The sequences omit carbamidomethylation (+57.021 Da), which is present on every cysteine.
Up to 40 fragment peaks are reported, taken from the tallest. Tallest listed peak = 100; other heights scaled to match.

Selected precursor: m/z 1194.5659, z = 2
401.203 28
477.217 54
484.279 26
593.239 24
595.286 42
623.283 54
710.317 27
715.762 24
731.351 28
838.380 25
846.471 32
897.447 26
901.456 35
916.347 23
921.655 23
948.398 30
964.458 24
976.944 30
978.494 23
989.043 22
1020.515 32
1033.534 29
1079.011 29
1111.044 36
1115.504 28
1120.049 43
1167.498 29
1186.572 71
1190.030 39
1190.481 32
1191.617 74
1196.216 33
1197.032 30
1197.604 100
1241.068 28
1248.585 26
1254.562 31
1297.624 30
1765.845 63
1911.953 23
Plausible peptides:
* FNDFVSPLLTNSDFDAKPMVM | 0.85
* other | 0.15
Mods: none
Formula: C108H162N24O33S2
Theoretical neutral mass: 2387.1178 Da
Precursor error: -0.2 ppm
Backbone bonds with an ion: 6 of 20
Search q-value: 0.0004
Peak annotations:
401.203 28 ?
477.217 54 y4
484.279 26 ?
593.239 24 ?
595.286 42 a5
623.283 54 b5
710.317 27 b6
715.762 24 ?
731.351 28 ?
838.380 25 ?
846.471 32 ?
897.447 26 ?
901.456 35 ?
916.347 23 ?
921.655 23 ?
948.398 30 ?
964.458 24 ?
976.944 30 ?
978.494 23 ?
989.043 22 ?
1020.515 32 ?
1033.534 29 b9
1079.011 29 ?
1111.044 36 b20-H2O(2+)
1115.504 28 ?
1120.049 43 b20(2+)
1167.498 29 ?
1186.572 71 ?
1190.030 39 ?
1190.481 32 ?
1191.617 74 ?
1196.216 33 ?
1197.032 30 ?
1197.604 100 ?
1241.068 28 ?
1248.585 26 ?
1254.562 31 y11
1297.624 30 ?
1765.845 63 y16
1911.953 23 ?

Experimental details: The biological material was derived from Arabidopsis thaliana. Sample conditions: extract: IgG bead affinity purification, in-gel tryptic digest. The digesting enzyme was trypsin. Measured on maXis.